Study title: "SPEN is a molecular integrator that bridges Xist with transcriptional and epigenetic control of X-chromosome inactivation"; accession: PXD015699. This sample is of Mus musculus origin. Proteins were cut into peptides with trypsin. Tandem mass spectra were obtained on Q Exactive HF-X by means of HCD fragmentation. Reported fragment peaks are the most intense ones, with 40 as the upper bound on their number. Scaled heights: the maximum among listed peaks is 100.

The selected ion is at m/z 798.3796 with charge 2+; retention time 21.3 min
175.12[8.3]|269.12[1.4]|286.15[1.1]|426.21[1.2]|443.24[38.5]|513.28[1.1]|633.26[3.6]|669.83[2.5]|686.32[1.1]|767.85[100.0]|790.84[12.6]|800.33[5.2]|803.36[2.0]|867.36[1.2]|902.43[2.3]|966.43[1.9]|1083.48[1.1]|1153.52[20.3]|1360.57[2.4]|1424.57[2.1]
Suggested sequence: AGEVRPNGEGADPGGGR 90%
Modifications: none | Elemental formula: C63H102N24O25 | Calculated mass: 1594.7448 Da | Precursor error: -0.1 ppm | Intensity explained: 36% | Bonds covered: 5 of 16 | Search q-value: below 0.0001 | Neutral mass: 1594.745 Da | Order not fixed by the main ion series: A1-E3, V4-R5, P6-E9, G10-D12, P13-G16
Peak annotations: y1 (175.12), y5 (443.24), y8 (686.32), y12 (1083.48), y14++ (669.83), b5 (513.28), b12 (1153.52), y5-NH3 (426.21), internal PNG (269.12)